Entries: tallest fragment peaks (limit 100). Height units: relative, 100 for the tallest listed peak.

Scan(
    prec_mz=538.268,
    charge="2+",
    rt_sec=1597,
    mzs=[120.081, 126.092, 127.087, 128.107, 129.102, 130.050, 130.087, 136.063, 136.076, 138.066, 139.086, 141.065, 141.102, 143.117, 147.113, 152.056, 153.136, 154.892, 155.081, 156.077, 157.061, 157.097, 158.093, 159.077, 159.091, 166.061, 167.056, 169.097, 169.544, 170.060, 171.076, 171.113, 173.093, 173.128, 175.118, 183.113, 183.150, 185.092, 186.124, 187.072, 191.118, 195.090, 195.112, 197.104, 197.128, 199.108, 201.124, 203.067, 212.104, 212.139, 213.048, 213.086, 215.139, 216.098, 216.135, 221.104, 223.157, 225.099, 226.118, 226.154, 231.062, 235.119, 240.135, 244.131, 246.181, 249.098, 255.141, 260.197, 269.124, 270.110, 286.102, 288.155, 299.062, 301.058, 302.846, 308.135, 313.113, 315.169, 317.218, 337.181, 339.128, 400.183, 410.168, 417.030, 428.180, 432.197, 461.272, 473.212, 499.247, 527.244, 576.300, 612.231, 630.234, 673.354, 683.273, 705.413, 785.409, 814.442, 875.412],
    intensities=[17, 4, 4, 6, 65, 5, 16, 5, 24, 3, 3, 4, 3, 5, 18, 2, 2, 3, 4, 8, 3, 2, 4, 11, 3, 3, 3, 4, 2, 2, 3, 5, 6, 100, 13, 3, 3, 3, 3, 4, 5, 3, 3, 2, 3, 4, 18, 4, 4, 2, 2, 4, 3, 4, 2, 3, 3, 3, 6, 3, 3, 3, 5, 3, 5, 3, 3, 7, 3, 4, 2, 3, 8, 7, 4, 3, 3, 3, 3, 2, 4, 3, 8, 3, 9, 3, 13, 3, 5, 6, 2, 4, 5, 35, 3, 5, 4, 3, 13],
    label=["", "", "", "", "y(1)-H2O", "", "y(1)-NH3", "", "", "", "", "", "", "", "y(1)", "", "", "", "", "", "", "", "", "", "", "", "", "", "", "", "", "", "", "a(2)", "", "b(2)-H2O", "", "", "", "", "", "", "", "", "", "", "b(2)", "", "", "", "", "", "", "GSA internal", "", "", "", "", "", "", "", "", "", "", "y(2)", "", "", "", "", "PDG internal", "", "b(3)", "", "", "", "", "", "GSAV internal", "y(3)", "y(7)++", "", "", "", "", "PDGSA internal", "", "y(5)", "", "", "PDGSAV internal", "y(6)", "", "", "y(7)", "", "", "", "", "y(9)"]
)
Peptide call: SLSDPDGSAVK (prob. 99%)
Formula: C44H74N12O19
Backbone bonds with an ion: 8 of 10
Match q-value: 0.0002
Measured neutral mass: 1074.521 Da
Order taken from the database: S1-L2, G7-S8

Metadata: Digestion enzyme: trypsin. The data come from Q Exactive HF.